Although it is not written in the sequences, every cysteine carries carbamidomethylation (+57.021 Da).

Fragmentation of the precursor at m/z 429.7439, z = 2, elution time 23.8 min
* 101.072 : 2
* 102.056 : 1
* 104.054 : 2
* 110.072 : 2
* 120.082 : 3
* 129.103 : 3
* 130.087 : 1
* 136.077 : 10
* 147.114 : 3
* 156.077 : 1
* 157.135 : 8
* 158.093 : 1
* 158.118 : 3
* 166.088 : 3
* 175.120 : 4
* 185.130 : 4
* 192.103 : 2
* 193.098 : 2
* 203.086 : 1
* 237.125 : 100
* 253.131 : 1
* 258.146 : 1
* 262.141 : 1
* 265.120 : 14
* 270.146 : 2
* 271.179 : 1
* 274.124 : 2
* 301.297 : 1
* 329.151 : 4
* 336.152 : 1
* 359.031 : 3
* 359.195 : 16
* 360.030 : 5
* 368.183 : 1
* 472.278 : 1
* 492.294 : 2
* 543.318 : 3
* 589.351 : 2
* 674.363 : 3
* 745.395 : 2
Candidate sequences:
1) LAMAIPDK - very high, 99%
Modifications: none | Chemical formula: C38H67N9O11S | Calculated monoisotopic mass: 857.4681 Da | Protein match: 1,4-alpha-glucan-branching enzyme (GBE1, Q04446) | Residues: 435-442 | Taxon: Homo sapiens
Assignments: 359.20 y3, 157.14 a2, 185.13 b2, 147.11 y1, 674.36 y6, 543.32 y5, 129.10 y1-H2O, 104.05 imm M, 745.40 y7, 274.12 int. AMA, 472.28 y4, 130.09 y1-NH3, 262.14 y2

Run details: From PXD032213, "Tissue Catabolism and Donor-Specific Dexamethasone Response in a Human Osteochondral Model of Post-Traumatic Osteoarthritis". This one is from Homo sapiens. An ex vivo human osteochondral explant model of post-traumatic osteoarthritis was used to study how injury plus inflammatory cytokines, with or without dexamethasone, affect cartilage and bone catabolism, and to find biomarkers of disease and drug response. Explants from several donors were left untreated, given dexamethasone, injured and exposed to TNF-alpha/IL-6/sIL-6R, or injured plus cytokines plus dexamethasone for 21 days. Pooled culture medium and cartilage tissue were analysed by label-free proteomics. Sample details: material: explant culture medium; clinical group: normal (Collins grade 0-1); treatment: mechanical injury + TNF-alpha/IL-6/sIL-6R; dose: 60% strain impact; 25 ng/mL TNF-alpha + 50 ng/mL IL-6 + 250 ng/mL sIL-6R; time: pooled medium days 3-21; medium: low-glucose phenol red-free DMEM. Digest: trypsin. Fragmentation by HCD; spectra measured on Q Exactive HF-X.